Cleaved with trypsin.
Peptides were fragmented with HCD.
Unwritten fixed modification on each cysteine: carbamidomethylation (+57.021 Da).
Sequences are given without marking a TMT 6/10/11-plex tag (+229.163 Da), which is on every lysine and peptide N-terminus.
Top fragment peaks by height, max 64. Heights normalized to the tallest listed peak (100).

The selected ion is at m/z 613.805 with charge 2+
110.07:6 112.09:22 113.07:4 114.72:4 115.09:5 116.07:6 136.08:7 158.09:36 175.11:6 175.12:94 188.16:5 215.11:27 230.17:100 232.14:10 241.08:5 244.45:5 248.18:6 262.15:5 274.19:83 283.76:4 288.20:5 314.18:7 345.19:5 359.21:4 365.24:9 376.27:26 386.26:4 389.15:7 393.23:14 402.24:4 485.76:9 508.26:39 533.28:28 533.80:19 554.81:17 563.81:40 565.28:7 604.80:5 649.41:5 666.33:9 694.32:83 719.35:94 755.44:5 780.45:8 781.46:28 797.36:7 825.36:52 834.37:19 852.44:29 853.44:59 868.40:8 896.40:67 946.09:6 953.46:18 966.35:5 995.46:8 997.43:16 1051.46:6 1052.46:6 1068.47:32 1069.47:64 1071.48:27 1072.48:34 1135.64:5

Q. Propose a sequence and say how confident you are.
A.
1. YDGEMAVGR	0.99

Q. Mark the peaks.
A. 112.09 [imm. R-NH3], 136.08 [imm. Y], 158.09 [y(1)-NH3], 175.12 [y(1)], 215.11 [y(2)-NH3], 230.17 [cleaved tag], 232.14 [y(2)], 314.18 [y(3)-NH3], 365.24 [a(1)], 389.15 [int(GEMA)], 393.23 [b(1)], 402.24 [y(4)], 508.26 [b(2)], 533.28 [y(5)], 565.28 [b(3)], 604.80 [p-H2O++], 666.33 [a(4)], 694.32 [b(4)], 719.35 [y(7)], 797.36 [a(5)], 825.36 [b(5)], 834.37 [y(8)], 868.40 [a(6)], 896.40 [b(6)], 995.46 [b(7)]

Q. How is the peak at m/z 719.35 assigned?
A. The peak at m/z 719.35 comes from y(7), that is, the last 7 residues (GEMAVGR), charge 1+.

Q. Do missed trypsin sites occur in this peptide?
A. Missed cleavages: none.

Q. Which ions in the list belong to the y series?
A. y1, y2, y4, y5, y7 and y8.

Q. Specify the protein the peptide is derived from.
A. mitogen-activated protein kinase kinase (CHLRE_06g249150v5, A8HYY7), residues 361 to 369.